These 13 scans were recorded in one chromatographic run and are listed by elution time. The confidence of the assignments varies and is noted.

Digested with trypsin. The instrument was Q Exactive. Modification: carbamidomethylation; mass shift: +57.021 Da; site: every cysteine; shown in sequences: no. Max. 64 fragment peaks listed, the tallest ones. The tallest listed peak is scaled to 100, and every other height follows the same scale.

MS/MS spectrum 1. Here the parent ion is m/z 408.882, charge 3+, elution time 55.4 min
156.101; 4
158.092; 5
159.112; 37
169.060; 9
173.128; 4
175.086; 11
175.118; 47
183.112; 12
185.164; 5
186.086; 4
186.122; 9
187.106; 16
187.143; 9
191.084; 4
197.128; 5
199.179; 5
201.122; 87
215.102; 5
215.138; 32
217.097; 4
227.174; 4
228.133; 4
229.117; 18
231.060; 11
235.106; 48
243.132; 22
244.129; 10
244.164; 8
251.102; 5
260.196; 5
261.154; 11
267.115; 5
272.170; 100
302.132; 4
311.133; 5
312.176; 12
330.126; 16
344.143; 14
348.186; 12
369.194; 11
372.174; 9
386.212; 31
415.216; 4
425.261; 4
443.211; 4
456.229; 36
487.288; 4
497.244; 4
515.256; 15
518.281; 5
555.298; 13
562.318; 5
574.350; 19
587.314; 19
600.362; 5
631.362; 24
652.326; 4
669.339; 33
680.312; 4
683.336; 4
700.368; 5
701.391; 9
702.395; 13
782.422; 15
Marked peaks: none made
Sequence: none found

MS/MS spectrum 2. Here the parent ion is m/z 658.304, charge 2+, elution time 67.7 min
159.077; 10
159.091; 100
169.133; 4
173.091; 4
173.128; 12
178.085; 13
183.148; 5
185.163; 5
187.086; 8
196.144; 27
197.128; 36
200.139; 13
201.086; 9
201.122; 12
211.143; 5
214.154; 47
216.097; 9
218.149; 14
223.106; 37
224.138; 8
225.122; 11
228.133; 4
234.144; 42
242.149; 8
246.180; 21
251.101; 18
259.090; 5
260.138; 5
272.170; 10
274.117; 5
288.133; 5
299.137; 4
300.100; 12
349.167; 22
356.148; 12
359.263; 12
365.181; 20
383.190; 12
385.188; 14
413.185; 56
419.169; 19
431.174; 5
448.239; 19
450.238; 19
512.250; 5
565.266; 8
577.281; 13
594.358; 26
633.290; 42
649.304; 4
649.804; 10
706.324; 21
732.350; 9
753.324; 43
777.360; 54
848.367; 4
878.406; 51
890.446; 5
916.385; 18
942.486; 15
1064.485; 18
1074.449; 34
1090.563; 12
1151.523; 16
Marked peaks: 234.144 = y2 +SK; 349.167 = y3 +D; 448.239 = y4 +V; 577.281 = y5 +E; 706.324 = y6 +E; 777.360 = y7 +A; 878.406 = y8 +T; 1064.485 = y9 +W; 1151.523 = y10 +S; 251.101 = b2 +YS; 419.169 = b3-H2O; 223.106 = a2; 431.174 = TAEE internal; 159.091 = W immonium
Sequence: YSWTAEEVDSK selected as M+1 (90%)
Modified residues: none

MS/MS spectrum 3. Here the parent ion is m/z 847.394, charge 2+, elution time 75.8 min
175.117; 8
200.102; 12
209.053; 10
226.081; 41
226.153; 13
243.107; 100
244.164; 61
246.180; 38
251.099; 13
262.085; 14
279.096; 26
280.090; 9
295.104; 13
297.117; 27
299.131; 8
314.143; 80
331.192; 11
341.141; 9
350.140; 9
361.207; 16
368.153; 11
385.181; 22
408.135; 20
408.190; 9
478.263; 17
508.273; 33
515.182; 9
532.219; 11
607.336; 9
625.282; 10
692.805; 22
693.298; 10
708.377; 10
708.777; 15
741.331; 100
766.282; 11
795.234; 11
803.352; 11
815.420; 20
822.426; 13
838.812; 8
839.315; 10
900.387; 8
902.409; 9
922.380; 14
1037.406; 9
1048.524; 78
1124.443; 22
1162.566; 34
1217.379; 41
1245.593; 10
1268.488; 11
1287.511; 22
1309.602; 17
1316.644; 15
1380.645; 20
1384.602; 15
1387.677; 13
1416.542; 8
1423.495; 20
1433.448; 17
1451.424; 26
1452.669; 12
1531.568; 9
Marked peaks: 175.117 = y1 +R; 1309.602 = y11; 1380.645 = y12 +A; 243.107 = b2 +NQ; 314.143 = b3 +A; 385.181 = b4 +A; 226.081 = b2-NH3; 297.117 = b3-NH3; 368.153 = b4-NH3
Sequence: NQAAFNGLDSWLDSR (65%)

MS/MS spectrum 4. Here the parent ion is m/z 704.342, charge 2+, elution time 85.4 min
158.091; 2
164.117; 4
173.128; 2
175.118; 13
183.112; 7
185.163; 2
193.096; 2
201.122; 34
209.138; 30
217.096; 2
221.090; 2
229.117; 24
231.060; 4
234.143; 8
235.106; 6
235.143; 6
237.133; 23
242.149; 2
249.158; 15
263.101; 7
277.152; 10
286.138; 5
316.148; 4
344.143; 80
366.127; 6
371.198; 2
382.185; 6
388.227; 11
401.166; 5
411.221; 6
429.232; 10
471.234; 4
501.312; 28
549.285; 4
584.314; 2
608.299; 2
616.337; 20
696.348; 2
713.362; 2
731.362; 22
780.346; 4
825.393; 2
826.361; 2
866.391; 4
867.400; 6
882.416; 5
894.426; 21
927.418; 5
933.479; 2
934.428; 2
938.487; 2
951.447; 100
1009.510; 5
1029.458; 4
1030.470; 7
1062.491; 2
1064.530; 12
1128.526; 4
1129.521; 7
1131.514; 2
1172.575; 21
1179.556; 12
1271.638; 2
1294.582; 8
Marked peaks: none made
Sequence: none found

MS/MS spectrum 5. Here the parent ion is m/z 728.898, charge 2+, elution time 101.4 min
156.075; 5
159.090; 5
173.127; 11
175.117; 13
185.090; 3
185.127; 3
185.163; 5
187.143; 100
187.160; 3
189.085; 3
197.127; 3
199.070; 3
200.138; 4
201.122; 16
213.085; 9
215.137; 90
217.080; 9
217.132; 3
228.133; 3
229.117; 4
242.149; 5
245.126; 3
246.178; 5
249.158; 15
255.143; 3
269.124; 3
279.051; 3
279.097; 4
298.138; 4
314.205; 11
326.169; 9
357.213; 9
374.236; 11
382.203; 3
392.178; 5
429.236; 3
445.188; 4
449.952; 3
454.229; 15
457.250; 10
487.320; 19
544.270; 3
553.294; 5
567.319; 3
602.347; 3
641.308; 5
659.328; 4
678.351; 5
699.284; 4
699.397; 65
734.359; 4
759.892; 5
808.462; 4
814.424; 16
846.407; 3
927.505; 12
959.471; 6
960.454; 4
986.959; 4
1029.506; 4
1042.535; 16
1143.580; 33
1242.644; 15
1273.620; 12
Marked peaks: none made
Sequence: unassigned

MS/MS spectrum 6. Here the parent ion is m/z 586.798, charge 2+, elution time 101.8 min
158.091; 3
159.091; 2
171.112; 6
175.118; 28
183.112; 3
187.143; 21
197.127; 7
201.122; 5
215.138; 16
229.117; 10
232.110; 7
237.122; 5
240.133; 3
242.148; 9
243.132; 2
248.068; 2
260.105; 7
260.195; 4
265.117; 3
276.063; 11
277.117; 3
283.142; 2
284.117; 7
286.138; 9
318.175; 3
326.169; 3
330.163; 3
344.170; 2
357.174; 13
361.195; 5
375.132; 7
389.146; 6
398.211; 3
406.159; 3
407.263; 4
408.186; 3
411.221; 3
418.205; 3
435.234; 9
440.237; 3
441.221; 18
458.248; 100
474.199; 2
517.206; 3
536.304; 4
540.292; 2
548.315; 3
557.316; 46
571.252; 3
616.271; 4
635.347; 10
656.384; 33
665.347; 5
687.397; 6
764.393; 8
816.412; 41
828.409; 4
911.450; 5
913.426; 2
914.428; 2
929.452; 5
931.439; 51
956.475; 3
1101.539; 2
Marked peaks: 260.195 = y2 +IK; 407.263 = y3 +F; 536.304 = y4 +E; 665.347 = y5 +E; 828.409 = y6 +Y; 929.452 = y7 +T; 243.132 = b2 +EL; 911.450 = y7-H2O; 326.169 = b3-H2O; 215.138 = a2
Sequence: ELTYEEFIK selected as M+1 (90%)
Modified residues: none

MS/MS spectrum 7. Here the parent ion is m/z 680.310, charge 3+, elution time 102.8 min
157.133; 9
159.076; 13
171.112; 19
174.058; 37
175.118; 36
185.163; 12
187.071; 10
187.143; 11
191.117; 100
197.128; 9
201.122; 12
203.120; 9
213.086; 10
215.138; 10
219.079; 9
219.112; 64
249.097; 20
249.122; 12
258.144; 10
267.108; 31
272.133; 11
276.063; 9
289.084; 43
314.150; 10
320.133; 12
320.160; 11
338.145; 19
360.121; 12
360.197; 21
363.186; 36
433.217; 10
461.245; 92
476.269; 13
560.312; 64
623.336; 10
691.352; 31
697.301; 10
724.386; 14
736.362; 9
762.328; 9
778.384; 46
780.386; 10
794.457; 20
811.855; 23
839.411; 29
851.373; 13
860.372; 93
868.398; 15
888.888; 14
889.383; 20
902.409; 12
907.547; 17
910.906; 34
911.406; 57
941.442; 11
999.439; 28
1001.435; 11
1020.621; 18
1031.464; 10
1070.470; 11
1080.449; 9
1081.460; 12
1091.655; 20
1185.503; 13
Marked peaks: 175.118 = y1 +R; 360.197 = y3 +AN; 461.245 = y4 +T; 560.312 = y5 +V; 691.352 = y6 +M; 778.384 = y7 +S; 941.442 = y8 +Y; 697.301 = y12 2+; 811.855 = y14 2+ +TQ; 910.906 = y16 2+ +TP; 219.112 = b2 +AF; 320.160 = b3 +T; 272.133 = y2-NH3; 851.373 = y15-H2O 2+; 1080.449 = b10-H2O; 191.117 = a2; 201.122 = VT internal; 219.079 = SM internal; 249.122 = FT internal; 911.406 = y16 2+ iso1; 1081.460 = b10-H2O iso1
Sequence: AFTPTQAEETYSMVTANR with a sodium ion in place of a proton (+21.982 Da); the site is not settled (90%)

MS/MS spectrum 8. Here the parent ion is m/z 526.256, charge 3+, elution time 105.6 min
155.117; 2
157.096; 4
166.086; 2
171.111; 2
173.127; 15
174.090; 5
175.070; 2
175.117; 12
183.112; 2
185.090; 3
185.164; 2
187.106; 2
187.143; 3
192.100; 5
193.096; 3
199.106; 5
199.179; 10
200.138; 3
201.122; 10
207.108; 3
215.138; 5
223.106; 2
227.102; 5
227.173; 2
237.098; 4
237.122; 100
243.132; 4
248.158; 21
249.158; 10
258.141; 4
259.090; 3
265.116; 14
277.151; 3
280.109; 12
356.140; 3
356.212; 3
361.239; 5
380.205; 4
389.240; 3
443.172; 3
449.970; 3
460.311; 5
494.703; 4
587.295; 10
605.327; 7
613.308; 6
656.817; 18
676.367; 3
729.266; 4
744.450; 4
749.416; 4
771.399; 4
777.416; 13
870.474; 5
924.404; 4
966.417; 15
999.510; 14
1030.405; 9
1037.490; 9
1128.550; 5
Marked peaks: 248.158 = y2 +TK; 361.239 = y3 +L; 460.311 = y4 +V; 749.416 = y7 +SAM; 999.510 = y9 +E(+21.98)V; 1128.550 = y10 +E; 613.308 = y11 2+ +P; 656.817 = y12 2+ +S; 265.116 = b2 +TY; 729.266 = b6; 237.122 = a2; 157.096 = SP-CO internal; 185.090 = SP internal; 187.106 = VS internal; 187.143 = LT-CO internal; 199.106 = PE-CO internal; 215.138 = LT internal; 227.102 = PE internal; 258.141 = VSA internal
Sequence: TYSPEEVSAMVLTK plus a sodium ion in place of a proton (+21.982 Da), site not determined (90%)

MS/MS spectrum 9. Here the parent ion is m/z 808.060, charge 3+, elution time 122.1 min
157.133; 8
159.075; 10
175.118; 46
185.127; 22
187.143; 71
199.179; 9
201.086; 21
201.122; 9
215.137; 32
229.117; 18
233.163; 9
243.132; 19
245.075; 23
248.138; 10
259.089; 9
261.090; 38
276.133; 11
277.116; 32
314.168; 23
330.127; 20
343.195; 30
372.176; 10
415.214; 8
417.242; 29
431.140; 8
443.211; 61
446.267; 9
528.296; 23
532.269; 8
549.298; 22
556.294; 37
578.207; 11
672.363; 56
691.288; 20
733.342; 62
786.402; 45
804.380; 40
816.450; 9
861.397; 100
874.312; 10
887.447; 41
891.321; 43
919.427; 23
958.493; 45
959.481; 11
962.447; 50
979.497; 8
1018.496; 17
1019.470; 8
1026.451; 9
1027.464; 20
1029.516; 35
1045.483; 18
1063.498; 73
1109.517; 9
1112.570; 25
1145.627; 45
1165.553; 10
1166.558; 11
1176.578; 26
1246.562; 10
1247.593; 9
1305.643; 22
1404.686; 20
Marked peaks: none made
Sequence: unidentified

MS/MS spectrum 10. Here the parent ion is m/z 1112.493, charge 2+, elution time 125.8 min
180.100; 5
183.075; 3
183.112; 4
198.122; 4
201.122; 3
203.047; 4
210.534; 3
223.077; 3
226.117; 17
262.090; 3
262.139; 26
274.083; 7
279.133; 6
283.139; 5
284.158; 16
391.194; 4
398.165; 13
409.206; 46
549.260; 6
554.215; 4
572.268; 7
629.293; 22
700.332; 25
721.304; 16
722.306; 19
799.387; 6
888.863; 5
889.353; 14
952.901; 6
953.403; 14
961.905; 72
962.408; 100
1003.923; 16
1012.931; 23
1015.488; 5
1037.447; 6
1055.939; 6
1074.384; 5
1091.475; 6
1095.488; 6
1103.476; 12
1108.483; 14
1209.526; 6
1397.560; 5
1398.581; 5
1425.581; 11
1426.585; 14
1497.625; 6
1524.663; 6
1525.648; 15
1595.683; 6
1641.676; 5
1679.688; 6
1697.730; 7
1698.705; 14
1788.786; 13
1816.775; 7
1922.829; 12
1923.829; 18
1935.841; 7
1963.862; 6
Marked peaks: 262.139 = y2 +DK; 409.206 = y3 +F; 572.268 = y4 +Y; 629.293 = y5 +G; 700.332 = y6 +A; 799.387 = y7 +V; 1037.447 = y9 +SE(+21.98); 1108.483 = y10 +A; 1525.648 = y14; 1697.730 = y16 +GD; 1922.829 = y18 +PQ; 961.905 = y18 2+; 1055.939 = y20 2+ +ST; 201.122 = b2 +LS; 1425.581 = b14; 1524.663 = b15 +V; 1595.683 = b16 +A; 391.194 = y3-H2O; 1091.475 = y10-NH3; 1679.688 = y16-H2O; 952.901 = y18-H2O 2+; 953.403 = y18-NH3 2+; 1003.923 = y19-NH3 2+; 183.112 = b2-H2O; 284.158 = b3-H2O; 1103.476 = p-H2O 2+; 198.122 = PQ-CO internal; 226.117 = PQ internal; 283.139 = PQG internal; 398.165 = PQGD internal; 962.408 = y18 2+ iso1; 1426.585 = b14 iso1; 1923.829 = y18 iso1
Sequence: LSTPQGDCSGLASEVAGYFDK, carrying a sodium ion in place of a proton (+21.982 Da) at an undetermined site (90%)

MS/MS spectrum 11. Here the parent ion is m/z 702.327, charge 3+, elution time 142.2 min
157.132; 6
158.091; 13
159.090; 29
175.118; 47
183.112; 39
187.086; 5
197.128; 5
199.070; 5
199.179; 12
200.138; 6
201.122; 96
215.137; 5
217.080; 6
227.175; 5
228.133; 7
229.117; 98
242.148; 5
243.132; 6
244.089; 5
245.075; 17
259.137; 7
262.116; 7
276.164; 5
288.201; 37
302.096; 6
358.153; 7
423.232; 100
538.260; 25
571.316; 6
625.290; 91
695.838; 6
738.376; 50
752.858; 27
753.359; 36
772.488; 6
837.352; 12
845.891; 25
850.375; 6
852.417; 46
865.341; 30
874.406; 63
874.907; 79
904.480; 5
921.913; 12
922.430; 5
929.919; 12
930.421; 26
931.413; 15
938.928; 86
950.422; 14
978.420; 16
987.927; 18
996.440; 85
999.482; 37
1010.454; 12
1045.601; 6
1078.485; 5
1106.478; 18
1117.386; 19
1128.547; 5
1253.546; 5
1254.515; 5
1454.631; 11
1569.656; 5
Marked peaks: none made
Sequence: not identified

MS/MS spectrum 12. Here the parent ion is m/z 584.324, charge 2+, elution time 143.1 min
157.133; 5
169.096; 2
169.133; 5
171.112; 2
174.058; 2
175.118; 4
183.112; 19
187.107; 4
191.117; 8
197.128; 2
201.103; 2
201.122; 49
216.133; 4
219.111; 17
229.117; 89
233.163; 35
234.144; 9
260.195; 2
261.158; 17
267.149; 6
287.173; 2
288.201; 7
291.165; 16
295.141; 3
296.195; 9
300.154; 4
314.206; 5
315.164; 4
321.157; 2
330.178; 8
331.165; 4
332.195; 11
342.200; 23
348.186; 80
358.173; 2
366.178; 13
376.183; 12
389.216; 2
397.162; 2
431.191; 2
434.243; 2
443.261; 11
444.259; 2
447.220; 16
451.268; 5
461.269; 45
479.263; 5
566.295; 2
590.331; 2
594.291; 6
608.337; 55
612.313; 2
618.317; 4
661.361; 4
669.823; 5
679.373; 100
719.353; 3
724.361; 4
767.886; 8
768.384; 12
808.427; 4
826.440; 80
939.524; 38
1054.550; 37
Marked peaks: none made
Sequence: none found

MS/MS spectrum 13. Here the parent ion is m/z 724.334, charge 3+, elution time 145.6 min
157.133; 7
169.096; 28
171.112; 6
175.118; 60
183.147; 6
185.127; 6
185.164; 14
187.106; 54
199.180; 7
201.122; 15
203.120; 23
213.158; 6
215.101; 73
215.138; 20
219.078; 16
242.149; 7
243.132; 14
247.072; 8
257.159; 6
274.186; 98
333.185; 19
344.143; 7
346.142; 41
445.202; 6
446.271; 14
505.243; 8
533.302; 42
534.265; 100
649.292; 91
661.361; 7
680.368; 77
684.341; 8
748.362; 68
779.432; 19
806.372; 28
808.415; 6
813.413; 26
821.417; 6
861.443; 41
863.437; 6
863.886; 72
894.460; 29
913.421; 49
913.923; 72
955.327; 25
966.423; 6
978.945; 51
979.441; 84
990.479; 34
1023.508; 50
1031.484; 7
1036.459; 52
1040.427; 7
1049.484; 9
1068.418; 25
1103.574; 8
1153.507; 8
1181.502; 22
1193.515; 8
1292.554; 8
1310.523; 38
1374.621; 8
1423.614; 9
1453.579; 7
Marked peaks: 175.118 = y1 +R; 274.186 = y2 +V; 534.265 = y4 +ME; 649.292 = y5 +D; 748.362 = y6 +V; 861.443 = y7 +L; 990.479 = y8 +E; 1103.574 = y9 +L; 684.341 = y11 2+ +E(+21.98)L; 806.372 = y13 2+ +DE; 863.886 = y14 2+ +D; 913.421 = y15 2+ +V; 978.945 = y16 2+ +M; 1036.459 = y17 2+ +D; 215.101 = b2 +VD; 346.142 = b3 +M; 445.202 = b4 +V; 955.327 = b8; 1068.418 = b9 +L; 1181.502 = b10 +L; 1310.523 = b11 +E; 1423.614 = b12 +L; 257.159 = y2-NH3; 187.106 = a2; 185.164 = LV-CO internal; 213.158 = LV internal; 215.138 = LE-CO internal; 219.078 = DM-CO internal; 243.132 = LE internal; 247.072 = DM internal; 913.923 = y15 2+ iso1; 979.441 = y16 2+ iso1
Sequence: VDMVDDEELLELVDMEVR plus a sodium ion in place of a proton (+21.982 Da), site not determined (90%)